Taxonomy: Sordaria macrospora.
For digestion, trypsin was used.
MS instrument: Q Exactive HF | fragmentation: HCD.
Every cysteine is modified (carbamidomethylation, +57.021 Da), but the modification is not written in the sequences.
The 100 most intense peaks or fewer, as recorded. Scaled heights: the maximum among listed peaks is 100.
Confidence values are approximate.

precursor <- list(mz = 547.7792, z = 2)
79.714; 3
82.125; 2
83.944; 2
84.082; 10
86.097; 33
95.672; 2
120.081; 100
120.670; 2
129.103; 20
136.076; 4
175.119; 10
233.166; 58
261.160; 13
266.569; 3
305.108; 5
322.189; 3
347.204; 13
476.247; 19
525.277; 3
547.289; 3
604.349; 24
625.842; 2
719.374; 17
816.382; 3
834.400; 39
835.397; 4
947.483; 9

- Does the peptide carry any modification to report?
  No reportable modification.

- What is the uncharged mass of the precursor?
  1093.544 Da, calculated as (m/z − 1.00728) × 2.

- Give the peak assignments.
  120.08 immonium F, 233.17 a2, 834.40 y7, 86.10 immonium L/I, 604.35 y5, 476.25 y4, 719.37 y6, 347.20 y3, 261.16 b2, 175.12 y1, 84.08 immonium K-NH3, 947.48 y8, 835.40 y7 M+1, 816.38 y7-H2O

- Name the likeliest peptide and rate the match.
  FLDDKETAR
Match probability: 99%